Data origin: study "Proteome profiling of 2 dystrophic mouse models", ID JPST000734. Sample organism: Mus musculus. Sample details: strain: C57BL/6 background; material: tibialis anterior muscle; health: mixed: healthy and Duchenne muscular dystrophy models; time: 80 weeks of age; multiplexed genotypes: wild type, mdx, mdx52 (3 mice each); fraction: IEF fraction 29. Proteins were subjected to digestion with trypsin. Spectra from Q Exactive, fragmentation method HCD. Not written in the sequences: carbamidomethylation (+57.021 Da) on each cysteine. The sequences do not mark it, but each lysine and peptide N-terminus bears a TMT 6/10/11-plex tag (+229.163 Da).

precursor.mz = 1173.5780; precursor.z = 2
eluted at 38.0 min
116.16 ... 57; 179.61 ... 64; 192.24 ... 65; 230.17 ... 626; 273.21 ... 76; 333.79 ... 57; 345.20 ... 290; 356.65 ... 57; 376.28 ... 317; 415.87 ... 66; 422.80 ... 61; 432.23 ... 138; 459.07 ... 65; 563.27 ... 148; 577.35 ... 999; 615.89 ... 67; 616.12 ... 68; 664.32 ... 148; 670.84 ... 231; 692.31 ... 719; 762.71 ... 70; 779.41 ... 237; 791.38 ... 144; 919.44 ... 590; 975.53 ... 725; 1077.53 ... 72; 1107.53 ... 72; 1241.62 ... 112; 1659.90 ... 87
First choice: DSMEVQWHEPVSDGGSK (confidence 99%)
Calculated monoisotopic mass: 2345.1364 Da
Explained intensity: 81%
Bonds covered: 11 of 16
Source protein: Titin (Ttn, A2ASS6)
Species: Mus musculus
Order not shown by the fragments: H8-E9, P10-V11, S12-D13, G14-S16
Assigned peaks:
tag ion: 230.17
b1: 345.20
y1: 376.28
b2: 432.23
b3: 563.27
y4: 577.35
a4: 664.32
b4: 692.31
y6: 779.41
b5: 791.38
b6: 919.44
y8: 975.53
y10: 1241.62